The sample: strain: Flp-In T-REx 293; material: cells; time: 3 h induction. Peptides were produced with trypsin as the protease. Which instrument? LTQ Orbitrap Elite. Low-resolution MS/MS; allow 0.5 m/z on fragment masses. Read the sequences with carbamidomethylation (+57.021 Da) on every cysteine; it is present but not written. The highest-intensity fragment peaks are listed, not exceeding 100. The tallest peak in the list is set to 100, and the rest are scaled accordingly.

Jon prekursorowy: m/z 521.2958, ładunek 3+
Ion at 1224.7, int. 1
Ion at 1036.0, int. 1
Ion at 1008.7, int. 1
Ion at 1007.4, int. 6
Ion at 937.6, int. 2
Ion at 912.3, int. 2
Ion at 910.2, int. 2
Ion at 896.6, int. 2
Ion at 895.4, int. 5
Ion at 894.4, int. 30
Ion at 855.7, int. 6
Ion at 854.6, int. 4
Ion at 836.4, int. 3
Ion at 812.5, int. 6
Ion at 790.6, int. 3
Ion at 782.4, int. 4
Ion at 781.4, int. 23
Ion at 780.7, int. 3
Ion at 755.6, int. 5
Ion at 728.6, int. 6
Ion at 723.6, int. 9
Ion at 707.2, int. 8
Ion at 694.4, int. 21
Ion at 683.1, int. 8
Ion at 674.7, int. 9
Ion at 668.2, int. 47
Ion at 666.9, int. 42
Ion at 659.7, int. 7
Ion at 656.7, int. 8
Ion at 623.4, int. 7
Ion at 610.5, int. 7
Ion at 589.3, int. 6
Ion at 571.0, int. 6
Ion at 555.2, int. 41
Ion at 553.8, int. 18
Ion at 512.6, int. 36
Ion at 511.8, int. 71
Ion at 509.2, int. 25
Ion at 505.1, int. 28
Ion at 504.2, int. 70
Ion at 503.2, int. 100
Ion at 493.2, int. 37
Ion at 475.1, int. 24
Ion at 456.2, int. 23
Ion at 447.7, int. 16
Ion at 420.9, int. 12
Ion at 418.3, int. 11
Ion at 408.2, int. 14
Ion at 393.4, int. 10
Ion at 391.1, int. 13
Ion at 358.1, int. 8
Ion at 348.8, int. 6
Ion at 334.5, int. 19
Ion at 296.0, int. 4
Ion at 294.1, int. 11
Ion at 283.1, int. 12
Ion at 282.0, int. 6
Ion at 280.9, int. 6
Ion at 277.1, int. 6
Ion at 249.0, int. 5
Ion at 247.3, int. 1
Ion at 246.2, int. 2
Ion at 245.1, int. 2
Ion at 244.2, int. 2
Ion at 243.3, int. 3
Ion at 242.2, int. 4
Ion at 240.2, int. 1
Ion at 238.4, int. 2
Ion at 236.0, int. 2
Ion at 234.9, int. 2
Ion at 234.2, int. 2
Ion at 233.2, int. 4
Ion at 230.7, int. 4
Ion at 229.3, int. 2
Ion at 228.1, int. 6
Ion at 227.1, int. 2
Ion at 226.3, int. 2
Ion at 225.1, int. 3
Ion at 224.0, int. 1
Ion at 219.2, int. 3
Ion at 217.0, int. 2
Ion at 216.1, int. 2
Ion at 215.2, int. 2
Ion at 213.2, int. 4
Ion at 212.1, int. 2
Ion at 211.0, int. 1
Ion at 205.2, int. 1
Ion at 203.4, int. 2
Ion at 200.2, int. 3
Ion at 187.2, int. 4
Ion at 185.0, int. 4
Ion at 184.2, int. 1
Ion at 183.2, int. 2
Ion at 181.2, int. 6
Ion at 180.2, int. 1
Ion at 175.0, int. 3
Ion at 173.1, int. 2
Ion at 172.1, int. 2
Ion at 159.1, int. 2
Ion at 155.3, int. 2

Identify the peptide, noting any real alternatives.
{"LTDQLPLIIVCDR(+6)": "very strong"}

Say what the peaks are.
[(181.2, "y1"), (296.0, "y2"), (456.2, "y3"), (555.2, "y4"), (674.7, "y11 2+"), (1007.4, "b9"), (553.8, "b10 2+"), (334.5, "b6 2+ or y5 2+"), (391.1, "y6 2+ or b7 2+"), (447.7, "y7 2+ or b8 2+"), (668.2, "y5 or b6"), (781.4, "y6 or b7"), (894.4, "y7 or b8")]

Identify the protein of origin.
Clathrin heavy chain 2 (CLTCL1, P53675), residues 768 to 780 (not unique: other genes encoding it, 1).

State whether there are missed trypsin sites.
None were missed.